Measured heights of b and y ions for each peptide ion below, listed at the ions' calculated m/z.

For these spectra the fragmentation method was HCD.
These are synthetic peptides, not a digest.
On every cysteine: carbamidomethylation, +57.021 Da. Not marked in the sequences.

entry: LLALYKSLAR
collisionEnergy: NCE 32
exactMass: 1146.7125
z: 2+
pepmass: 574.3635
m/e;I(rel);Ion
175.119;6;y1
227.175;31;b2
246.156;1;y2
287.687;1;y5 2+
298.213;32;b3
359.240;2;y3
369.219;7;y6 2+
411.297;4;b4
425.761;12;y7 2+
446.272;18;y4
461.279;45;y8 2+
517.821;23;y9 2+
574.360;100;b5
574.367;100;y5
737.430;44;y6
789.487;1;b7
850.515;22;y7
902.571;1;b8
921.552;46;y8
973.608;1;b9
1034.636;3;y9

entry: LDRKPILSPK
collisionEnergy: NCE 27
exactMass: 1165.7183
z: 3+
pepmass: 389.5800
m/e;I(rel);Ion
147.113;29;y1
166.102;1;y3 2+
222.644;2;y4 2+
229.118;10;b2
244.166;100;y2
257.161;10;b4 2+
305.687;32;b5 2+
327.713;46;y6 2+
331.198;50;y3
362.229;42;b6 2+
385.219;11;b3
418.771;21;b7 2+
444.282;66;y4
462.287;56;b8 2+
469.811;25;y8 2+
510.814;21;b9 2+
513.314;70;b4
527.324;86;y9 2+
557.366;27;y5
610.367;20;b5
654.419;16;y6
723.451;14;b6
782.513;3;y7
836.535;5;b7
923.567;4;b8

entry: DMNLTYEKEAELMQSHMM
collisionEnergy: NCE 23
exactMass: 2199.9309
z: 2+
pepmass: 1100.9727
m/e;I(rel);Ion
247.075;3;b2
361.118;15;b3
418.158;20;y3
474.202;7;b4
505.190;20;y4
575.249;10;b5
633.248;19;y5
738.313;4;b6
764.289;25;y6
813.852;3;y13 2+
864.375;12;y14 2+
867.355;8;b7
877.373;17;y7
892.398;2;b15 2+
920.918;8;y15 2+
960.927;59;b16 2+
977.939;12;y16 2+
1006.415;11;y8
1026.447;100;b17 2+
1043.459;23;y17 2+
1077.453;14;y9
1124.493;9;b9
1195.530;7;b10
1206.495;13;y10
1324.573;8;b11
1334.590;9;y11
1437.657;4;b12
1463.633;4;y12

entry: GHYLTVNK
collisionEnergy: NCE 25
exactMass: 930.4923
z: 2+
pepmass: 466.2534
m/e;I(rel);Ion
147.113;18;y1
195.088;100;b2
261.156;22;y2
358.151;36;b3
360.224;4;y3
393.201;2;b7 2+
437.743;20;y7 2+
461.272;13;y4
471.235;10;b4
572.283;10;b5
574.356;33;y5
671.351;12;b6
737.419;89;y6
785.394;8;b7

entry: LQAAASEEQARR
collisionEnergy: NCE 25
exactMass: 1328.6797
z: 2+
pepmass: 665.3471
m/e;I(rel);Ion
175.119;99;y1
242.150;100;b2
313.187;35;b3
384.224;24;b4
455.261;37;b5
509.257;26;y9 2+
530.316;100;y4
544.776;42;y10 2+
608.805;30;y11 2+
659.358;77;y5
671.336;40;b7
800.378;31;b8
1088.544;31;y10
1155.575;86;b11

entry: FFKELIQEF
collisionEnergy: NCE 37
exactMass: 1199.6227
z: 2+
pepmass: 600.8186
m/e;I(rel);Ion
166.086;100;y1
295.144;8;b2
423.187;2;y3
423.239;7;b3
552.282;34;b4
665.366;39;b5
778.450;18;b6
906.493;9;y7
906.508;9;b7
1053.562;2;y8

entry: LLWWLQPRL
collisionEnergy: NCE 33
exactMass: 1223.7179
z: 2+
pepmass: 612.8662
m/e;I(rel);Ion
227.175;21;b2
385.256;40;y3
513.314;47;y4
626.398;93;y5
812.478;100;y6
998.557;94;y7

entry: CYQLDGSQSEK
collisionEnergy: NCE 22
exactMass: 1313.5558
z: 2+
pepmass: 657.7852
m/e;I(rel);Ion
147.113;17;y1
324.101;59;b2
363.187;12;y3
452.160;63;b3
491.246;10;y4
496.238;12;y9 2+
565.244;28;b4
635.299;40;y6
680.271;19;b5
750.326;73;y7
863.411;100;y8
991.469;93;y9
1154.532;4;y10
1168.458;4;b10

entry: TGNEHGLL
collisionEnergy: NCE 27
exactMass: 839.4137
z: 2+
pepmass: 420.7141
m/e;I(rel);Ion
132.102;82;y1
159.076;54;b2
245.186;8;y2
270.114;3;b5 2+
273.119;5;b3
298.625;13;b6 2+
302.207;2;y3
355.167;7;b7 2+
370.190;5;y7 2+
402.162;2;b4
439.266;29;y4
539.221;10;b5
568.309;9;y5
596.242;39;b6
682.352;65;y6
709.326;75;b7
739.373;100;y7